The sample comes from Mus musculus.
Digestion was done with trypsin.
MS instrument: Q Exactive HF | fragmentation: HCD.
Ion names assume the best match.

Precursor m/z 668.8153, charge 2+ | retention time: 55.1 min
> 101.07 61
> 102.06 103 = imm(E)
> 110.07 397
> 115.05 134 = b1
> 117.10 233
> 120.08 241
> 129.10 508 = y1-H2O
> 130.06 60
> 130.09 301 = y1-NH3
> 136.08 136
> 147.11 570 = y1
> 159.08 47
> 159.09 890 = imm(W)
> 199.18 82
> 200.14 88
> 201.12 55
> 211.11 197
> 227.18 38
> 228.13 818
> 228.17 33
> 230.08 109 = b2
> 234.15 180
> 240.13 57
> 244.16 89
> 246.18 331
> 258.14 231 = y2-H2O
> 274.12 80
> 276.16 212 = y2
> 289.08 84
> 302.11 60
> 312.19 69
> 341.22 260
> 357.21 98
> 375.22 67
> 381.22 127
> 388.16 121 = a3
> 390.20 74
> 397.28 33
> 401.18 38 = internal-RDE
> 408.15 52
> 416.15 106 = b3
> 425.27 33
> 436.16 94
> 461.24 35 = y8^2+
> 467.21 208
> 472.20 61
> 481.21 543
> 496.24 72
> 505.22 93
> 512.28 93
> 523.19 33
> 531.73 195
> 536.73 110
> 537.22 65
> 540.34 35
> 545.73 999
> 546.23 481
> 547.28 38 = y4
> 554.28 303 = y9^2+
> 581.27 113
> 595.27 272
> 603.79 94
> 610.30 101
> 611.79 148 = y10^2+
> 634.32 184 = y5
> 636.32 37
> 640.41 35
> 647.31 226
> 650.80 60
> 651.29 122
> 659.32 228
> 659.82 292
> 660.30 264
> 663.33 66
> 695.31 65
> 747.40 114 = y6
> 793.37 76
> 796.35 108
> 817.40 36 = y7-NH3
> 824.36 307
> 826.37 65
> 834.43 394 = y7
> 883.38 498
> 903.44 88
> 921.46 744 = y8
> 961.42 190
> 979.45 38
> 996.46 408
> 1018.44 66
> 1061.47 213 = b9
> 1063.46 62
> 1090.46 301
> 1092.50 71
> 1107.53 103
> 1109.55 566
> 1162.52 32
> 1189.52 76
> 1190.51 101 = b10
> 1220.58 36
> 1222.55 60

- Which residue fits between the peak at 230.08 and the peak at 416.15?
  Between the peaks lies a gap of 186.07, matching tryptophan (W), for which the residue mass is 186.08.

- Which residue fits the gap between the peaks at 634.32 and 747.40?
  Here the gap is 113.08, a match for leucine or isoleucine (L/I) with its residue mass of 113.08.

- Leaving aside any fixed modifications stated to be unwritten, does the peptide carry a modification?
  Modified: yes (carbamylation on the N-terminus).

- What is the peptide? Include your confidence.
  (carb)-ADWSSLSRDEK
Match probability: 85%

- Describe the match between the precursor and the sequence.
  From the calculated m/z, 668.8100, an error of +7.9 ppm follows.

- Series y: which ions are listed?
  y1, y2, y4, y5, y6, y7, y8, y9 and y10.

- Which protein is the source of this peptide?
  Cytochrome c oxidase subunit 4 isoform 1, mitochondrial (Cox4i1, P19783), residues 68 to 78.